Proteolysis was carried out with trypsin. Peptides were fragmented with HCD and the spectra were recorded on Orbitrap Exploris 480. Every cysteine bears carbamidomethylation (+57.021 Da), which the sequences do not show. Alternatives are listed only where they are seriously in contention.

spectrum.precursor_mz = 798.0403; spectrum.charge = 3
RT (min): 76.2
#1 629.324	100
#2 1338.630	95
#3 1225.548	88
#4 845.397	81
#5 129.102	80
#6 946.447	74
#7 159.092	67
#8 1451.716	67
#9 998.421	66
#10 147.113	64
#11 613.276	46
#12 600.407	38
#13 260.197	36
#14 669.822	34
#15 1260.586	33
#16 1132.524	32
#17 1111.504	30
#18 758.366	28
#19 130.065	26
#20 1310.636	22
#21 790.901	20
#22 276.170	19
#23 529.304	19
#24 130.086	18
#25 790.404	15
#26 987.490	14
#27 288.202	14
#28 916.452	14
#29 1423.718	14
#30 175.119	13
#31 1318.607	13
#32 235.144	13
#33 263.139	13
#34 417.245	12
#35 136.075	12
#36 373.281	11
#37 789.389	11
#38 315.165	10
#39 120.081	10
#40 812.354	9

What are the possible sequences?
FKPDGNASVASGEWTSEPDEIR
How sure: confident
Runners-up: none

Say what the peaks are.
| m/z | ion |
|---|---|
| 120.081 | imm F |
| 159.092 | imm W |
| 175.119 | y1 |
| 276.170 | b2 |
| 288.202 | y2 |
| 315.165 | y5^2 |
| 417.245 | y3 |
| 629.324 | y5 |
| 758.366 | y6 |
| 845.397 | y7 |
| 916.452 | b9 |
| 946.447 | y8 |
| 987.490 | b10 |
| 1132.524 | y9 |
| 1260.586 | b13 |

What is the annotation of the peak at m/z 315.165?
The ion at m/z 315.165 is y5^2, corresponding to the last 5 residues (PDEIR), charge 2+.

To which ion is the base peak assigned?
m/z 629.324 is due to y5, that is, the last 5 residues (PDEIR), charge 1+.

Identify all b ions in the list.
b2, b9, b10 and b13.